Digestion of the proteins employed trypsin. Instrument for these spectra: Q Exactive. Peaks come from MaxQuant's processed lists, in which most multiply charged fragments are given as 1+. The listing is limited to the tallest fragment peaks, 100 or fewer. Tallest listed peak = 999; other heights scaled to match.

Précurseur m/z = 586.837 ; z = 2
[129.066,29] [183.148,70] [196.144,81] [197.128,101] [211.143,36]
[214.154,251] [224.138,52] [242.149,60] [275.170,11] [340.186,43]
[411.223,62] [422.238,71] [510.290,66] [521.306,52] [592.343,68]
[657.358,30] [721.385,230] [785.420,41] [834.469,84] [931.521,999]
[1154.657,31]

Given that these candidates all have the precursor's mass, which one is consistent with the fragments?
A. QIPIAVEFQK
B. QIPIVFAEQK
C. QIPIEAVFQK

Pick C, QIPIEAVFQK. The matched b and y ions number 6 for A, 5 for B and 8 for C.

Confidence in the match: 0.99
What each peak is: 931.521 (y8), 214.154 (a2), 721.385 (y6), 834.469 (y7), 422.238 (y3), 183.148 (internal-IP-28), 592.343 (y5), 510.290 (internal-PIEAV), 411.223 (internal-PIEA), 242.149 (b2), 224.138 (b2-18), 521.306 (y4), 340.186 (internal-PIE), 211.143 (internal-IP), 657.358 (internal-PIEAVF), 275.170 (y2)